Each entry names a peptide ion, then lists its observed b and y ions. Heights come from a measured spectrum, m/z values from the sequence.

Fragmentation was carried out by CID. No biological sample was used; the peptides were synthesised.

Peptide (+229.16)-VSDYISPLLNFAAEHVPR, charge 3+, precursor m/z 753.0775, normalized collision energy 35
254.653	7	y4++
272.172	34	y2
329.239	2	b1
354.693	6	y6++
371.240	20	y3
390.212	9	y7++
416.271	5	b2
463.746	19	y8++
508.299	33	y4
520.767	19	y9++
531.298	28	b3
577.309	21	y10++
633.851	6	y11++
637.342	34	y5
682.378	42	y12++
694.361	35	b4
708.379	60	y6
725.894	52	y13++
779.416	64	y7
782.436	6	y14++
807.445	64	b5
863.967	19	y15++
894.477	93	b6
921.481	8	y16++
926.484	34	y8
943.996	34	b15++
964.997	3	y17++
991.530	1	b7
993.530	100	b16++
1040.527	59	y9
1042.057	50	b17++
1104.614	34	b8
1153.611	16	y10
1217.698	15	b9
1266.695	3	y11
1331.741	6	b10
1363.748	6	y12
1450.780	2	y13
1478.809	2	b11
1549.846	1	b12
1749.926	3	b14

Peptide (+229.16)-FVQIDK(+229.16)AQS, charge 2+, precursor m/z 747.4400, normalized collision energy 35
377.239	43	b1
476.307	33	b2
559.324	2	y8++
595.371	56	b6++
604.366	36	b3
630.889	11	b7++
662.403	100	y4
717.450	20	b4
777.430	24	y5
832.477	79	b5
890.514	18	y6
1018.573	17	y7
1117.641	14	y8

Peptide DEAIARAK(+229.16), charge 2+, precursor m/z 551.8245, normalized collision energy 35
245.077	5	b2
316.114	8	b3
337.729	2	y4++
376.276	11	y1
394.271	1	y5++
429.198	41	b4
447.313	11	y2
494.311	100	y7++
500.235	2	b5
603.414	3	y3
656.336	5	b6
674.451	3	y4
727.373	3	b7
787.535	2	y5

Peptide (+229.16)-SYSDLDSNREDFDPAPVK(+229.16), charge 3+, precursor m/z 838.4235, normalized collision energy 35
286.702	1	y3++
376.276	8	y1
475.344	2	y2
501.795	1	y7++
567.298	1	b3
572.397	24	y3
634.309	2	b9++
643.434	2	y4
682.325	19	b4
698.831	5	b10++
701.880	1	y10++
740.487	100	y5
756.344	35	b11++
795.409	4	b5
802.418	26	y12++
855.514	2	y6
887.392	93	b13++
910.436	21	b6
916.473	12	y14++
935.918	1	b14++
971.437	6	b15++
997.468	1	b7
1002.582	8	y7
1017.503	2	y16++
1019.963	1	b16++
1069.497	3	b17++
1099.034	2	y17++

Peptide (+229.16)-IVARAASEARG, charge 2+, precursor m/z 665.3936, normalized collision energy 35
303.178	66	y3
343.254	11	b1
406.271	1	b6++
409.217	1	y8++
432.220	3	y4
442.323	7	b2
444.736	6	y9++
449.787	3	b7++
494.270	5	y10++
513.360	10	b3
514.309	15	b8++
519.252	3	y5
549.827	6	b9++
590.289	9	y6
627.878	100	b10++
669.461	2	b4
740.498	2	b5
811.535	3	b6
817.427	1	y8
888.465	3	y9
898.567	7	b7
987.533	3	y10
1027.610	97	b8
1098.647	3	b9